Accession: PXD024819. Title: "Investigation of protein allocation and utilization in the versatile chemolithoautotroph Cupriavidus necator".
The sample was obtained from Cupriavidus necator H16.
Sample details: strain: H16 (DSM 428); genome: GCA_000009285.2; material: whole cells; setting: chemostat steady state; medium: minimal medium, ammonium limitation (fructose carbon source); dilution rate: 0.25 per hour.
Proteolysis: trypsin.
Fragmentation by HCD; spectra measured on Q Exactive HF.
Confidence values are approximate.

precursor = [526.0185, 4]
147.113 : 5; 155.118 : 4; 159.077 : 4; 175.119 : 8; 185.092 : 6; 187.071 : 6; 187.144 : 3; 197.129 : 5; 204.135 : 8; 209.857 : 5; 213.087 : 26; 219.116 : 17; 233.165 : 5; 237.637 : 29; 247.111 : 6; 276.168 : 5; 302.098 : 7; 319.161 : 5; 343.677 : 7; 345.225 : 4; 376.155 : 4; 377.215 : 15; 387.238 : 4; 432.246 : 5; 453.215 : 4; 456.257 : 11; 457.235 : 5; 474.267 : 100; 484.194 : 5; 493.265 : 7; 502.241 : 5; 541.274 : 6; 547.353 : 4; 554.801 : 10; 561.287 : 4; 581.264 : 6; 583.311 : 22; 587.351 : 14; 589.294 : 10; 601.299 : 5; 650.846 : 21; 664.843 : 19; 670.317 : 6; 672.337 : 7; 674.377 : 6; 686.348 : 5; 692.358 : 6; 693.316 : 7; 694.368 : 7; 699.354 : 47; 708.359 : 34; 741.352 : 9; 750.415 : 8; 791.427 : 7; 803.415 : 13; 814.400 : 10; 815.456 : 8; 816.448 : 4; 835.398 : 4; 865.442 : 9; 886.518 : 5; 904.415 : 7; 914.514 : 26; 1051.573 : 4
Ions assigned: y(1) +R (175.119); y(2) +T (276.168); y(3) +T (377.215); y(4) +P (474.267); y(4)++ (237.637); y(5) +D (589.294); y(6) +P (686.348); y(6)++ (343.677); b(8) (914.514); b(9) +H (1051.573); b(10)++ +G (554.801); b(11)++ +G (583.311); b(12)++ +Y (664.843); b(13)++ +S (708.359); b(15)++ +PD (814.400); y(4)-H2O (456.257); b(13)-H2O++ (699.354); a(8) (886.518); internal SP (185.092); internal PD (213.087)
Sequences that fit:
* MRLETLAVHGGYSPDPTTR	very strong
Modifications: none; Molecular formula: C90H145N27O29S; Bonds covered: 11 of 18; Protein: Aminotransferase class I/II-fold pyridoxal phosphate-dependent enzyme (metY2, Q0JZ13); Protein positions: 1-19; Residues the ladder does not order: M1-V8